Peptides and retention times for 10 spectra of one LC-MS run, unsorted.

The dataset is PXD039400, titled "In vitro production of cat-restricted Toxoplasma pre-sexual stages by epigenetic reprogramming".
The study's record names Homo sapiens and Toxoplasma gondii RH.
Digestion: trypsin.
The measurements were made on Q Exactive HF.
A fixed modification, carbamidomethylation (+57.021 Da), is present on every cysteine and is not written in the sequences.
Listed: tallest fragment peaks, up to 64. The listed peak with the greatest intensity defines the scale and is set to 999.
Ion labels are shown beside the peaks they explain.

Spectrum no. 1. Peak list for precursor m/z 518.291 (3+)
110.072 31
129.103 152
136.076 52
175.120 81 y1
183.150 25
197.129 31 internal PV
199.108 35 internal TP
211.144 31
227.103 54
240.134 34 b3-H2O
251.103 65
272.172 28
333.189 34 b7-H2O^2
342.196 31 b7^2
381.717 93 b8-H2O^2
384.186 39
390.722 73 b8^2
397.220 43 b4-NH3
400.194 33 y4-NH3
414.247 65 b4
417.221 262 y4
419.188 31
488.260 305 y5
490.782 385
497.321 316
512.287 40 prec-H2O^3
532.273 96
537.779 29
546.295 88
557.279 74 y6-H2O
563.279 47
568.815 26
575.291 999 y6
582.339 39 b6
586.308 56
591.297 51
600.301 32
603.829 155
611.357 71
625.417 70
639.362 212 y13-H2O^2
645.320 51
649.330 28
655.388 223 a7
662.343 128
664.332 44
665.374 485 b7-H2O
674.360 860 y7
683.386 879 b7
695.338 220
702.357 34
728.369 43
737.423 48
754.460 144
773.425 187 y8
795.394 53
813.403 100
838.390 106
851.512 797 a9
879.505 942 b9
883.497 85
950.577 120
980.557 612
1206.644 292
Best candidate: GSIRPATPVVSAGQGR [99%]
RT (min): 51.2

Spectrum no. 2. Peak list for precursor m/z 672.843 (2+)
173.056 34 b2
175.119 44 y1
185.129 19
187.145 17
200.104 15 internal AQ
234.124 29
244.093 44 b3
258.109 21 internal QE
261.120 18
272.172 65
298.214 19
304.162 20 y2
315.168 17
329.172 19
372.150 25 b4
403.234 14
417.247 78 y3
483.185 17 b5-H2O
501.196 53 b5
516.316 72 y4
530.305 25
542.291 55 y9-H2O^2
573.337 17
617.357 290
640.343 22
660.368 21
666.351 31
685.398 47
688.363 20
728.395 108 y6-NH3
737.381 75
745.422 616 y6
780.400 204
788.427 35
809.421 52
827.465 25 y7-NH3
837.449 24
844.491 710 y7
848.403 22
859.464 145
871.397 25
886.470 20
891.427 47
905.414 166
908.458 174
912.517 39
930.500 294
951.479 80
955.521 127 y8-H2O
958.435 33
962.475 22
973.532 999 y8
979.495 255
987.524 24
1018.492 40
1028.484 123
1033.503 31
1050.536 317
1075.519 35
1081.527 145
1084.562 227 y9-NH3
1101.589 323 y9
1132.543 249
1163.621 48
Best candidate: DGAQEVQTVIER [99%]
RT (min): 63.8

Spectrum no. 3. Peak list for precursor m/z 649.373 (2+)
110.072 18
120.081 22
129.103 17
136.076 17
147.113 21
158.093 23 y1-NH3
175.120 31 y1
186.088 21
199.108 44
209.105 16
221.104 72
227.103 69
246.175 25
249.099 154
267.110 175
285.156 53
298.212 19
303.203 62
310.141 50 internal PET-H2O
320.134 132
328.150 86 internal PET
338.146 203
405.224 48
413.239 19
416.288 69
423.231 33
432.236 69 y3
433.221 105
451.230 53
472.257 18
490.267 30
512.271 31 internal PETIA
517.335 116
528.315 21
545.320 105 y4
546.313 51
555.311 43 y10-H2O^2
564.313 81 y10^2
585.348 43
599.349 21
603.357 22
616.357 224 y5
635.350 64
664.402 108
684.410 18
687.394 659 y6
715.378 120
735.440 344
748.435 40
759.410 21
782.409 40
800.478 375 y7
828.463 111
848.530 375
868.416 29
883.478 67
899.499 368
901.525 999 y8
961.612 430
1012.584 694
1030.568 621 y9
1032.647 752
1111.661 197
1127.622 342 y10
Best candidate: VAPETIAAIWAR [90%]
Another precursor seems to contribute: NAVLAIYTIYR, 2+, precursor 648.87. Ions: 186.088 is b2; 285.156 is b3; 715.378 is y5; 828.463 is y6; 899.499 is y7; 1012.584 is y8
RT (min): 173.8

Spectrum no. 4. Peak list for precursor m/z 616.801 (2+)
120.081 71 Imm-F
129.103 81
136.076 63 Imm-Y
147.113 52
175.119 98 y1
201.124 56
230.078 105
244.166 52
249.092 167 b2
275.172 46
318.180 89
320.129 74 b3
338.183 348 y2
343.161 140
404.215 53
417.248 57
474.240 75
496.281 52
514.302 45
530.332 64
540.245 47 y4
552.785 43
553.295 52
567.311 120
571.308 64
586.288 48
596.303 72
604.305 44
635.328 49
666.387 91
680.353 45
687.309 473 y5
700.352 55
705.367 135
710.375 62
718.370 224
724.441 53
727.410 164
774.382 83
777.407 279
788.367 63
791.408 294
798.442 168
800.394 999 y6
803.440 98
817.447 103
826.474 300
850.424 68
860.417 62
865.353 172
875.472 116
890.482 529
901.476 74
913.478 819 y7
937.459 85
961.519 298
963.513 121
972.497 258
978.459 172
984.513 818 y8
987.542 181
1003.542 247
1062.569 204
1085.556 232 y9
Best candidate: M(ox)TAIIFSDYR [90%]
RT (min): 99.7

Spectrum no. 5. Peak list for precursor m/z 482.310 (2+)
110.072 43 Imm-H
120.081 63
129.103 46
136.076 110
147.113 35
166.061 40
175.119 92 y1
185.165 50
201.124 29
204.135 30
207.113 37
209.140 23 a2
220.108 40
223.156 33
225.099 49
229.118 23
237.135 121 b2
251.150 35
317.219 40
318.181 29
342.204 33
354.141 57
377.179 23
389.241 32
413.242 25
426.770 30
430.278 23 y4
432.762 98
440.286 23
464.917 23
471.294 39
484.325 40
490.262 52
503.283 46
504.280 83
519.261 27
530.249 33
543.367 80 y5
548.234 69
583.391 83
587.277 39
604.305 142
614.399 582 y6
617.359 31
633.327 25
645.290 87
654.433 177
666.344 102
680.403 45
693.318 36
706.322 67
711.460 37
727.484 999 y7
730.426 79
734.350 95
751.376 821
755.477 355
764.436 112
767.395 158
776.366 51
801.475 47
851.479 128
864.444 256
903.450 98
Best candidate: VHLALAALR [98%]
Another precursor seems to contribute: VIFNLSDR, 2+, precursor 482.27. Ions: 377.179 is y3; 490.262 is y4; 604.305 is y5; 751.376 is y6
RT (min): 88.6

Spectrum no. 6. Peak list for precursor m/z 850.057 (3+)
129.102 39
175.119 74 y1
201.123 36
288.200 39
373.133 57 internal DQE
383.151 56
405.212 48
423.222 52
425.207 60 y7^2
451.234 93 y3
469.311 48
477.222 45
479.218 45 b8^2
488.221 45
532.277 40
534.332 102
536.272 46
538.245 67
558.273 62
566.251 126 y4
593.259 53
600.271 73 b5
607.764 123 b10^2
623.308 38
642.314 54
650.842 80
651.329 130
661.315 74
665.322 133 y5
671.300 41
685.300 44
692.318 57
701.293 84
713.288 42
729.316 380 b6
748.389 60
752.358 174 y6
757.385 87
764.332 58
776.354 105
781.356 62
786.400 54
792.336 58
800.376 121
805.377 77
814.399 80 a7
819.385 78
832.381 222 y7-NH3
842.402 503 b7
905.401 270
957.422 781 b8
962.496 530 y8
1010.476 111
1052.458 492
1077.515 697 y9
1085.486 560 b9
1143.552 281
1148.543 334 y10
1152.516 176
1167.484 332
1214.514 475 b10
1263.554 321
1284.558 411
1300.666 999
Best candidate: GQREEEIDQEADADLPSVDFER [99%]
RT (min): 119.0

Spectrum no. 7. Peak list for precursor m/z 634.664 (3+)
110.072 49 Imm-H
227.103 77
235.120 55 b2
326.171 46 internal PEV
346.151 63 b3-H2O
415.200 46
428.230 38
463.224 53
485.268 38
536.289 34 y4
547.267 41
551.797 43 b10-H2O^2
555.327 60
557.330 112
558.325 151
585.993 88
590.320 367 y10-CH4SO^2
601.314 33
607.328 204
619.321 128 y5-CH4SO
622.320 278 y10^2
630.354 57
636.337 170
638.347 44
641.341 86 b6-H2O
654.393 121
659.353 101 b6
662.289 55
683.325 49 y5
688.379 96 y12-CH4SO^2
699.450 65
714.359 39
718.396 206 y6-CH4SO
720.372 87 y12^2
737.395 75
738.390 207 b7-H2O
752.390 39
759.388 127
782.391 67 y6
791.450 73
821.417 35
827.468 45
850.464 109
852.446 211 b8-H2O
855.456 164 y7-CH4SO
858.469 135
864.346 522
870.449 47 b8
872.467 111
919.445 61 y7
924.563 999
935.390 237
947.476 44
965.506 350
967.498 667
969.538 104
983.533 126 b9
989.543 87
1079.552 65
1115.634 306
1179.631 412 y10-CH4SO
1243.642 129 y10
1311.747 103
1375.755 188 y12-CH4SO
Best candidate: HPEVPVPNLHVM(ox)M(ox)TLR [99%]
RT (min): 96.5

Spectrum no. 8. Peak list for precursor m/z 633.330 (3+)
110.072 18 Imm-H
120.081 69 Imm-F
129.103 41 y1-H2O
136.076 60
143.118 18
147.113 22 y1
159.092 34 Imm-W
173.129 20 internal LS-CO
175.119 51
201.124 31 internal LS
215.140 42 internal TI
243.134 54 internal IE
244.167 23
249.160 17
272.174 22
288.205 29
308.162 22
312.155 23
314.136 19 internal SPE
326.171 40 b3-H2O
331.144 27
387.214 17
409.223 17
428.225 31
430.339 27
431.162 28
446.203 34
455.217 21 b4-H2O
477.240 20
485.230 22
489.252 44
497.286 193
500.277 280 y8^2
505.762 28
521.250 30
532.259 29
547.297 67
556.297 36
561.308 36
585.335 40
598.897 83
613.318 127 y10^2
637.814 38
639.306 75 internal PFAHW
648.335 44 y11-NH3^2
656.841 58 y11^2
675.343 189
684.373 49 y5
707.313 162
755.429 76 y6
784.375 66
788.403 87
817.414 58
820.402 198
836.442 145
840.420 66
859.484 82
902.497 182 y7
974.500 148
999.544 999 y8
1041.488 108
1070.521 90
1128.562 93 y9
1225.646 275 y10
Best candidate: ETIELSPEPFAHWTLK [98%]
RT (min): 217.5

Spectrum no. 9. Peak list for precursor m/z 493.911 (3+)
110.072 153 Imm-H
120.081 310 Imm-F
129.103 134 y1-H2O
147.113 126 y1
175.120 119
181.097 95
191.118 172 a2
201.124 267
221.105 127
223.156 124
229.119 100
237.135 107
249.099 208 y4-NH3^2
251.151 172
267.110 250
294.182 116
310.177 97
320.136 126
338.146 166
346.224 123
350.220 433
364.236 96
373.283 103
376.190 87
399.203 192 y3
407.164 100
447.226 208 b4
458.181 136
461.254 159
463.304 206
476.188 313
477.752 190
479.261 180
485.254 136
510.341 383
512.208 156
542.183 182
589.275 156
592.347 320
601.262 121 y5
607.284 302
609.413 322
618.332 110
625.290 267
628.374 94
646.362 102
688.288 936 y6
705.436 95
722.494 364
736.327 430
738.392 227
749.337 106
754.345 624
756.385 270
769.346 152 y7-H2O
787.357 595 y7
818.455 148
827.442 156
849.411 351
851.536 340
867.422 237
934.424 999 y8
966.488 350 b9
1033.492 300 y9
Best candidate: AFEVVFVSSDHDK [99%]
Another precursor seems to contribute: EHASSLELVHIIK, 3+, precursor 492.61. Ions: 267.110 is b2; 338.146 is b3; 373.283 is y3; 510.341 is y4; 512.208 is b5; 625.290 is b6; 722.494 is y6; 851.536 is y7; 867.422 is b8
RT (min): 101.2

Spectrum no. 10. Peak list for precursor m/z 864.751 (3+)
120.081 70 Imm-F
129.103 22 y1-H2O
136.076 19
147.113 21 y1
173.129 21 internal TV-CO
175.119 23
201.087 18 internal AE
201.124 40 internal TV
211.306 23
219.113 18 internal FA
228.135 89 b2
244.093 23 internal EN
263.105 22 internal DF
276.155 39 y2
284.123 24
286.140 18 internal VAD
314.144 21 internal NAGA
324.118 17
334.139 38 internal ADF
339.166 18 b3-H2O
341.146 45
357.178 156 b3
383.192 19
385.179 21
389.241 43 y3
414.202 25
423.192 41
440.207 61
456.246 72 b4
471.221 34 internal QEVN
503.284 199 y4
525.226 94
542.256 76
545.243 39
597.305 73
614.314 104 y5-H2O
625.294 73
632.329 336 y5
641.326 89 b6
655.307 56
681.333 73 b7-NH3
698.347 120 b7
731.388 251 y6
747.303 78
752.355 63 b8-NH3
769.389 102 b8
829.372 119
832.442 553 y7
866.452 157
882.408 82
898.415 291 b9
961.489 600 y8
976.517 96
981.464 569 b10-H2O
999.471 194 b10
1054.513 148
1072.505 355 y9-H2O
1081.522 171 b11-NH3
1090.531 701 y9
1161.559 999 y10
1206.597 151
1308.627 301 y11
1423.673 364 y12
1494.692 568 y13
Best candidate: VQEVNAGAETVADFAEETVENLEK [99%]
RT (min): 329.9